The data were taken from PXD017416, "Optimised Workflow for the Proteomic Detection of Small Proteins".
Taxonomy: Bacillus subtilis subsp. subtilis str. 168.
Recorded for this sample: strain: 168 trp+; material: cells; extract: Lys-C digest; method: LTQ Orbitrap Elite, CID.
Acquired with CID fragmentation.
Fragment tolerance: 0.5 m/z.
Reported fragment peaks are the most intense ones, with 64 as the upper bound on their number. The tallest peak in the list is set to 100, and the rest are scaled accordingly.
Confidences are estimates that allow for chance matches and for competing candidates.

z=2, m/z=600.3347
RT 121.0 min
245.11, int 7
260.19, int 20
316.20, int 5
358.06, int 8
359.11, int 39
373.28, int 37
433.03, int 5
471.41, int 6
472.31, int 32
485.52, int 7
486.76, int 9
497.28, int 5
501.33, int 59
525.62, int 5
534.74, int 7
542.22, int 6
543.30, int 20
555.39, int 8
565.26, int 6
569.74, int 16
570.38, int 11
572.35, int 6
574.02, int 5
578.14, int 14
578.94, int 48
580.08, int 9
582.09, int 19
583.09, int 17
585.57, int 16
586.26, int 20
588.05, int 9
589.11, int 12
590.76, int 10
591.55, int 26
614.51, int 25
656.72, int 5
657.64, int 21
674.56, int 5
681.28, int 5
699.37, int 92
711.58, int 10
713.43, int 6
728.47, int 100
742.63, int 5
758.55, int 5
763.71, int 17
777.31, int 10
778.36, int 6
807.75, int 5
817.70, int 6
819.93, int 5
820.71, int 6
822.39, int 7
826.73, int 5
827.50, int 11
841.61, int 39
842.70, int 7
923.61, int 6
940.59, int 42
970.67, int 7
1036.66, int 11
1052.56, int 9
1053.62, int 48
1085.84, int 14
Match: [Carbamyl]-ADELNLQILK 90%
PTMs: carbamylation on the N-terminus; Theoretical neutral mass: 1198.6558 Da; Precursor error: -0.8 ppm; Order not fixed by the main ion series: none
Peak labels:
260.19: y2
373.28: y3
501.33: y4
614.51: y5
728.47: y6
841.61: y7
970.67: y8
543.30: y9++
359.11: b3
472.31: b4
586.26: b5
699.37: b6
827.50: b7
940.59: b8
1053.62: b9
681.28: b6-H2O
923.61: b8-NH3
1036.66: b9-NH3
591.55: parent-H2O++
842.70: y7 13C